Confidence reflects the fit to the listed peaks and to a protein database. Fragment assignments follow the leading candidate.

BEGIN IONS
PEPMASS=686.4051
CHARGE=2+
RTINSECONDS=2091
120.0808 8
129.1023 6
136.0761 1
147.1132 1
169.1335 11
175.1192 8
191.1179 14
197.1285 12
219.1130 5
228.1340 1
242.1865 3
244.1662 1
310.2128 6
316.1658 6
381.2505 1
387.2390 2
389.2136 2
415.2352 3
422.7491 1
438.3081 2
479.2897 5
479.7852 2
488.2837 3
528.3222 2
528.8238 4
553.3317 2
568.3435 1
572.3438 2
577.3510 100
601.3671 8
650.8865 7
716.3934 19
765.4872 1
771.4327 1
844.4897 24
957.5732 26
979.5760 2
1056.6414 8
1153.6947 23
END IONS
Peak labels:
- imm F, 120.0808
- PV-CO internal, 169.1335
- y1, 175.1192
- a2, 191.1179
- PV internal, 197.1285
- b2, 219.1130
- LK internal, 242.1865
- PVL internal, 310.2128
- b3, 316.1658
- a4, 387.2390
- y3, 389.2136
- b4, 415.2352
- y7^2, 422.7491
- PVLK internal, 438.3081
- y8^2, 479.2897
- y4, 488.2837
- b5, 528.3222
- y9^2, 528.8238
- PVLKD internal, 553.3317
- y10-H2O^2, 568.3435
- y10^2, 577.3510
- y5, 601.3671
- y11^2, 650.8865
- y6, 716.3934
- y7, 844.4897
- y8, 957.5732
- y9, 1056.6414
- y10, 1153.6947
Possible peptides:
* AFPVLKDLVVDR [99%]
Chemical formula: C64H106N16O17; Theoretical neutral mass: 1370.7922 Da; Cleavages seen: 10 of 11; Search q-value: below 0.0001; Organism: Cellulophaga lytica; Measured neutral mass: 1370.796 Da; Stretches of unproven order: V10-D11

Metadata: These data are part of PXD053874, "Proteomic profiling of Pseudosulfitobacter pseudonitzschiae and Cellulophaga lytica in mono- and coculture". The study's record names Cellulophaga lytica and Pseudosulfitobacter pseudonitzschiae. Experimental condition: material: cells from agar colonies; medium: RMAR agar (1.2% agar). Digestion of the proteins employed trypsin. The measurements used Orbitrap Exploris 480 as the mass spectrometer and HCD for fragmentation.